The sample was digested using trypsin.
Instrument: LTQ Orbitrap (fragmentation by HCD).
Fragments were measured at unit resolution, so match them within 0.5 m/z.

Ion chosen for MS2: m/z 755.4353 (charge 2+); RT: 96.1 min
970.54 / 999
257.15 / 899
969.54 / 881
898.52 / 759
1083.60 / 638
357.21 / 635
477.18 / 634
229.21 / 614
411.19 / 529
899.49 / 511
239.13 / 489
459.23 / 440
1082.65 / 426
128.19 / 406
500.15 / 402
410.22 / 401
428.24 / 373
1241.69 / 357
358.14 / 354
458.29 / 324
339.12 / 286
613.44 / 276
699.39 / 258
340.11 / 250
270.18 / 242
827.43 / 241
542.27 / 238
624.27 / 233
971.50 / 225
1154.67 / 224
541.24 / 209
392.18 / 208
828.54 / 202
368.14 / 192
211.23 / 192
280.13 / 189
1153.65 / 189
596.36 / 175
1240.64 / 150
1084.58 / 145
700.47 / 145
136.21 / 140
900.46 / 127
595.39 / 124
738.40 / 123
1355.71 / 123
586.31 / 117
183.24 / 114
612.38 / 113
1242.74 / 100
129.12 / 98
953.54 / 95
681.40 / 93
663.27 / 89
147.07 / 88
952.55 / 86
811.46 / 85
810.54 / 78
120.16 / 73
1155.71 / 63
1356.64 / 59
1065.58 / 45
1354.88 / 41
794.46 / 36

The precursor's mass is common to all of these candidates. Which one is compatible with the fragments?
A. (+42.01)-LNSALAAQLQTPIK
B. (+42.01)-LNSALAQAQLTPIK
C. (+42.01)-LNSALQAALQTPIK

A
b and y ions matched in the spectrum: 18 for A, 16 for B and 15 for C.

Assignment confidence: probable
What each peak is: {"128.19": "a1", "147.07": "y1", "270.18": "b2", "339.12": "b3-H2O", "357.21": "y3 or b3", "410.22": "b4-H2O", "411.19": "b4-NH3", "428.24": "b4", "458.29": "y4", "541.24": "b5", "586.31": "y5", "595.39": "b6-NH3", "612.38": "b6", "681.40": "y6-H2O", "699.39": "y6", "700.47": "y6 13C", "794.46": "b8-NH3", "810.54": "y7-NH3", "811.46": "b8", "827.43": "y7", "898.52": "y8", "899.49": "y8 13C", "952.55": "y9-NH3", "969.54": "y9", "1065.58": "y10-NH3", "1082.65": "y10", "1153.65": "y11 or b11", "1240.64": "y12", "1354.88": "y13"}